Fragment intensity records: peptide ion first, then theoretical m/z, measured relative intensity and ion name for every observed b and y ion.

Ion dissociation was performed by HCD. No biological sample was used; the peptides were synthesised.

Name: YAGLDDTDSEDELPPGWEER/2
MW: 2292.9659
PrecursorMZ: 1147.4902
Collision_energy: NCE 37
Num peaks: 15
175.1190 13 y1
235.1077 13 b2
292.1292 18 b3
304.1616 9 y2
433.2041 3 y3
520.2402 3 b5
619.2834 3 y4
676.3049 11 y5
773.3577 21 y6
870.4105 100 y7
983.4945 11 y8
1112.5371 13 y9
1227.5641 7 y10
1443.6387 9 y12
1558.6656 6 y13

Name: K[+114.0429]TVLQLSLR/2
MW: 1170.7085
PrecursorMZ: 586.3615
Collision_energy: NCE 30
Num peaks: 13
175.1190 9 y1
288.2030 8 y2
344.1928 18 b2
375.2350 21 y3
443.2613 27 b3
488.3191 24 y4
556.3453 9 b4
616.3777 32 y5
684.4039 8 b5
729.4617 65 y6
797.4880 7 b6
828.5302 100 y7
929.5778 47 y8

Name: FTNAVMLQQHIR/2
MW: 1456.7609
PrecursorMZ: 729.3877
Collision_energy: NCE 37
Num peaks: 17
175.1190 21 y1
249.1234 10 b2
288.2030 10 y2
363.1663 20 b3
397.7352 3 y6^2+
425.2619 14 y3
434.2034 22 b4
463.2555 3 y7^2+
533.2719 3 b5
553.3205 14 y4
681.3791 25 y5
794.4631 43 y6
925.5037 100 y7
1024.5720 44 y8
1095.6091 26 y9
1209.6521 21 y10
1310.6997 3 y11

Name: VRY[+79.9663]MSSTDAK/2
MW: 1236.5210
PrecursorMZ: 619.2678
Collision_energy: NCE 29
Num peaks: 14
147.1128 23 y1
218.1499 60 y2
333.1768 6 y3
434.2245 1 y4
510.6964 10 b8^2+
521.2566 1 y5
608.2886 1 y6
630.2469 4 b4
717.2790 4 b5
804.3110 3 b6
905.3587 1 b7
982.3588 3 y8
1020.3856 100 b8
1091.4227 30 b9

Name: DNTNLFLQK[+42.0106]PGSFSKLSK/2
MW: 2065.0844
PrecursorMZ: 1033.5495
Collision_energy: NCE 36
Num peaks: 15
147.1128 14 y1
230.0771 33 b2
234.1448 14 y2
331.1248 17 b3
347.2289 6 y3
445.1678 16 b4
475.3239 7 y4
558.2518 34 b5
562.3559 7 y5
705.3203 7 b6
709.4243 7 y6
950.5306 100 y9
1120.6361 21 y10
1361.7787 8 y12
1508.8472 7 y13

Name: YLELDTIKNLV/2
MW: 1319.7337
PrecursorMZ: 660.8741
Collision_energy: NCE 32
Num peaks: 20
118.0863 9 y1
231.1703 7 y2
277.1547 100 b2
345.2133 5 y3
406.1973 46 b3
473.3082 51 y4
519.2813 5 b4
545.7926 2 b9^2+
586.3923 11 y5
634.3083 5 b5
687.4399 10 y6
735.3560 8 b6
802.4669 20 y7
848.4400 6 b7
915.5510 14 y8
976.5350 2 b8
1044.5935 20 y9
1090.5779 17 b9
1157.6776 4 y10
1203.6620 3 b10

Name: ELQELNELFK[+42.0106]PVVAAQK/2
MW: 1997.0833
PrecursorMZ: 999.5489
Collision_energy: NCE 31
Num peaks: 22
147.1128 5 y1
243.1339 9 b2
275.1714 9 y2
346.2085 19 y3
371.1925 32 b3
417.2456 46 y4
500.2351 22 b4
516.3140 27 y5
613.3192 6 b5
615.3824 2 y6
712.4352 100 y7
727.3621 4 b6
856.4047 7 b7
882.5407 27 y8
969.4888 3 b8
1029.6091 24 y9
1116.5571 1 b9
1142.6932 14 y10
1271.7358 7 y11
1385.7787 13 y12
1498.8628 4 y13
1627.9054 2 y14

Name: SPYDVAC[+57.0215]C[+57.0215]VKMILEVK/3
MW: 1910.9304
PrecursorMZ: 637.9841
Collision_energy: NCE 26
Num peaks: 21
147.1128 13 y1
185.0921 24 b2
246.1812 21 y2
348.1554 9 b3
463.1823 11 b4
488.3079 2 y4
560.3168 2 y9^2+
562.2507 8 b5
633.2878 2 b6
640.3322 10 y10^2+
656.2802 2 b11^2+
675.8508 47 y11^2+
725.3849 43 y12^2+
732.4324 5 y6
782.8984 70 y13^2+
860.5274 6 y7
864.4301 100 y14^2+
883.4197 1 b15^2+
912.9565 6 y15^2+
959.5958 2 y8
1052.4176 2 b9

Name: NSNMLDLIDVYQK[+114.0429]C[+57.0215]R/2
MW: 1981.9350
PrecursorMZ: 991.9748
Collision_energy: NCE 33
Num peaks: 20
175.1190 8 y1
202.0822 48 b2
316.1252 35 b3
335.1496 10 y2
447.1656 29 b4
560.2497 9 b5
577.2875 15 y3
675.2767 10 b6
705.3461 20 y4
788.3607 5 b7
868.4094 47 y5
901.4448 5 b8
967.4778 42 y6
1082.5048 100 y7
1195.5889 61 y8
1308.6729 41 y9
1406.6620 6 b12
1423.6998 69 y10
1536.7839 34 y11
1667.8243 7 y12

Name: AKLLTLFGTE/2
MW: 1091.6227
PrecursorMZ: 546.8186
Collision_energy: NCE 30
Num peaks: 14
148.0604 100 y1
200.1394 44 b2
249.1081 44 y2
306.1296 22 y3
313.2234 16 b3
426.3075 41 b4
453.1980 44 y4
527.3552 16 b5
566.2820 18 y5
640.4392 28 b6
667.3297 14 y6
787.5076 30 b7
844.5291 22 b8
945.5768 15 b9

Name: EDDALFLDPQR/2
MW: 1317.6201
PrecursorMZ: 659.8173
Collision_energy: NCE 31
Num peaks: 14
175.1190 8 y1
245.0768 4 b2
303.1775 1 y2
360.1038 18 b3
400.2303 100 y3
431.1409 21 b4
515.2573 28 y4
544.2249 9 b5
628.3413 41 y5
691.2933 3 b6
775.4097 88 y6
888.4938 29 y7
959.5309 7 y8
1074.5579 6 y9

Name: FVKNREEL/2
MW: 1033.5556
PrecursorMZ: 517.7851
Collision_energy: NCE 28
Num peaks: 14
132.1019 3 y1
247.1441 20 b2
387.7165 5 b6^2+
394.7167 66 y6^2+
444.2509 31 y7^2+
452.2378 25 b7^2+
489.2820 2 b4
546.2882 4 y4
645.3831 2 b5
660.3311 38 y5
774.4257 3 b6
788.4261 100 y6
887.4945 9 y7
903.4683 3 b7

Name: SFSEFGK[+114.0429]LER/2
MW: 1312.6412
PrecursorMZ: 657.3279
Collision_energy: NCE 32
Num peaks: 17
175.1190 16 y1
235.1077 41 b2
304.1616 10 y2
322.1397 14 b3
417.2456 19 y3
432.2403 17 y6^2+
451.1823 5 b4
496.7616 1 y7^2+
540.2776 9 y8^2+
598.2507 1 b5
613.8118 2 y9^2+
659.3835 13 y4
716.4050 82 y5
863.4734 86 y6
897.4101 1 b7
992.5160 33 y7
1079.5480 100 y8

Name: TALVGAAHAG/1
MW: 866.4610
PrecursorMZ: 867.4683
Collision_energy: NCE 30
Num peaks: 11
173.0921 9 b2
284.1353 100 y3
286.1761 19 b3
355.1725 37 y4
483.2310 42 y6
513.3031 14 b6
582.2994 22 y7
584.3402 18 b7
695.3835 10 y8
721.3992 51 b8
792.4363 42 b9